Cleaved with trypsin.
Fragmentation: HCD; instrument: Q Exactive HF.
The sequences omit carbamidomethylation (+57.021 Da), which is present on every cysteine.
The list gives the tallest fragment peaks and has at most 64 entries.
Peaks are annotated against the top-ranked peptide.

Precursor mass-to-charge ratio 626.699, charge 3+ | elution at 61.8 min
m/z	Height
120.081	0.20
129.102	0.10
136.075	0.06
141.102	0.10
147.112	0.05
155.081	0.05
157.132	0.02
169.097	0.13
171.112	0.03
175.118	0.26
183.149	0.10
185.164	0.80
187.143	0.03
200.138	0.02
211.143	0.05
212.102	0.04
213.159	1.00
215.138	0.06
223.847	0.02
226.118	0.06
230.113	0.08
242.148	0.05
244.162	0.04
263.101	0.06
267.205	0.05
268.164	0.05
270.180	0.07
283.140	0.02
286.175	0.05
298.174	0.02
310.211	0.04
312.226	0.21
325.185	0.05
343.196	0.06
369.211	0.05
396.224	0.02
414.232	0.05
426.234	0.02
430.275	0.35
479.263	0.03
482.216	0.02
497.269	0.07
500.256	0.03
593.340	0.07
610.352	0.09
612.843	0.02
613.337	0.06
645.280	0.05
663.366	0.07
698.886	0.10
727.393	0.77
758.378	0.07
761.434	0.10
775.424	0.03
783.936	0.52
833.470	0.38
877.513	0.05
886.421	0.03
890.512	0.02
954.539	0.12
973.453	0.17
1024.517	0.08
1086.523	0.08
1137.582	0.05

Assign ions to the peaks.
175.118 = y1 +R, 430.275 = y4 +AAL, 954.539 = y9, 612.843 = y11²⁺ +NR, 663.366 = y12²⁺ +T, 698.886 = y13²⁺ +A, 727.393 = y14²⁺ +G, 783.936 = y15²⁺ +L, 833.470 = y16²⁺ +V, 213.159 = b2 +VL, 312.226 = b3 +V, 775.424 = y15-NH3²⁺, 185.164 = a2, 171.112 = int. LG, 212.102 = int. GAT-H2O, 226.118 = int. PQ, 230.113 = int. GAT, 242.148 = int. LGA, 270.180 = int. VLG, 343.196 = int. LGAT

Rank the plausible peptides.
VLVLGATNRPQALDAALR, near certain

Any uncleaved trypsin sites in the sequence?
No site was missed.

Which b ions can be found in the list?
b2 and b3.

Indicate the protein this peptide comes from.
ATPase family gene 2 protein homolog A (Afg2a, Q3UMC0), residues 493 to 510.